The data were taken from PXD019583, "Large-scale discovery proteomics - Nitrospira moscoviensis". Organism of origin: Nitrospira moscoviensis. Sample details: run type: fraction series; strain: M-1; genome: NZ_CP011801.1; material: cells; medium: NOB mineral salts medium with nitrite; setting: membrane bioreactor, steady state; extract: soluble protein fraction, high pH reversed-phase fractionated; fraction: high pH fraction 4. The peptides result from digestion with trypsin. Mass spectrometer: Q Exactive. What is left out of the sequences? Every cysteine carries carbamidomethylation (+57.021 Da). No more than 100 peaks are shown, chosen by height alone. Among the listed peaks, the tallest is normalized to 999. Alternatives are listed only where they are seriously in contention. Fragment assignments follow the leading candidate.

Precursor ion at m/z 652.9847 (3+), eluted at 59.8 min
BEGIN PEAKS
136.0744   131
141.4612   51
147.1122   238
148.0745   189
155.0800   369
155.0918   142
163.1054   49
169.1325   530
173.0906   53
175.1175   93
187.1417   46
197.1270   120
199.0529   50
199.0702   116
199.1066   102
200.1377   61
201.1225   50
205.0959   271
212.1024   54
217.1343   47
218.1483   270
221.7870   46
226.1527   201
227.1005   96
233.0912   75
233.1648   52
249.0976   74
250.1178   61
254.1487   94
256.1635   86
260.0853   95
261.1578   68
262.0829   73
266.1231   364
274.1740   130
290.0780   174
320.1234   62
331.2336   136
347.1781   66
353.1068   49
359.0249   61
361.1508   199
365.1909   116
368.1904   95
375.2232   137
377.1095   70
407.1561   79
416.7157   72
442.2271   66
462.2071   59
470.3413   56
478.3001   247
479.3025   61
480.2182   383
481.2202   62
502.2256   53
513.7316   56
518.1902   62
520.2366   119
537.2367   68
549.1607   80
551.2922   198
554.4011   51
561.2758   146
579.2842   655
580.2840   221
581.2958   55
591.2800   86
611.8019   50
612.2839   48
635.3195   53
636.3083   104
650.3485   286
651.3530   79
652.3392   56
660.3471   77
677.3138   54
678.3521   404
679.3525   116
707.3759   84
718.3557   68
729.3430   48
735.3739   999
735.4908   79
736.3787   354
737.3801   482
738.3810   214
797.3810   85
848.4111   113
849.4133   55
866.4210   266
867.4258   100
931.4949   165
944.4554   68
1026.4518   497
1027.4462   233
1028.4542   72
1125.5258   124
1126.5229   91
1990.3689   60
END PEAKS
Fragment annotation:
- y1, 147.1122
- internal GP, 155.0800
- internal PV-CO, 169.1325
- internal PV, 197.1270
- y2-H2O, 200.1377
- y2-NH3, 201.1225
- y2, 218.1483
- internal FL-CO, 233.1648
- b2-NH3, 249.0976
- internal VGP, 254.1487
- internal VVG, 256.1635
- internal SGD, 260.0853
- internal FL, 261.1578
- internal CE-CO, 262.0829
- b2, 266.1231
- internal CE, 290.0780
- internal GDF, 320.1234
- y3, 331.2336
- b3-H2O, 347.1781
- b3, 365.1909
- b7^2, 368.1904
- internal CES, 377.1095
- internal SGDF, 407.1561
- b8^2, 416.7157
- internal QVDV, 442.2271
- b4-H2O, 462.2071
- y4, 478.3001
- y4 isotope, 479.3025
- b4, 480.2182
- b4 isotope, 481.2202
- y9^2, 513.7316
- a5, 551.2922
- b5-H2O, 561.2758
- b5, 579.2842
- b5 isotope, 580.2840
- y6, 650.3485
- y6 isotope, 651.3530
- b6-H2O, 660.3471
- b6, 678.3521
- b6 isotope, 679.3525
- a7, 707.3759
- b7-NH3, 718.3557
- b7, 735.3739
- b7 isotope, 736.3787
- y7, 737.3801
- y7 isotope, 738.3810
- y8-H2O, 848.4111
- y8-H2O isotope, 849.4133
- y8, 866.4210
- y8 isotope, 867.4258
- b9, 931.4949
- y9, 1026.4518
- y9 isotope, 1027.4462
- y9 2nd isotope, 1028.4542
- y10, 1125.5258
- y10 isotope, 1126.5229
Possible identities:
* HQVDVVGPVCESGDFLAK, 0.99
Modified residues: only the fixed ones
Intensity explained: 73%
Backbone bonds with an ion: 15 of 17
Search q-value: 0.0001
Protein: Diaminopimelate decarboxylase (lysA, A0A0K2G781)
Neutral mass: 1955.932 Da